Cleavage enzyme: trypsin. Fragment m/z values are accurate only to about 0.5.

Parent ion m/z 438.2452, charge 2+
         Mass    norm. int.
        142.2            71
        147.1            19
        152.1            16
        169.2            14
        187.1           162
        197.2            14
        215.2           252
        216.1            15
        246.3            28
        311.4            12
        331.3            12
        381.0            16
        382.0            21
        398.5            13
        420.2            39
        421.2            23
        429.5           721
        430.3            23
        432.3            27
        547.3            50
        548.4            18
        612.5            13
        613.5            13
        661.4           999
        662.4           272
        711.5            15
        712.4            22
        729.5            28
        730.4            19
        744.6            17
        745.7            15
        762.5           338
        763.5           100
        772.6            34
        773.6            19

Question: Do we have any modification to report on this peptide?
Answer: No modifications to list.

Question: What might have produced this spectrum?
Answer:
1) ITNDSVVK	0.99

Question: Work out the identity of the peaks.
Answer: 246.3 y2, 432.3 y4, 547.3 y5, 661.4 y6, 762.5 y7, 382.0 y7²⁺, 215.2 b2, 729.5 b7, 712.4 b7-NH3, 187.1 a2, 429.5 p-H2O²⁺, 548.4 y5 13C, 662.4 y6 13C, 763.5 y7 13C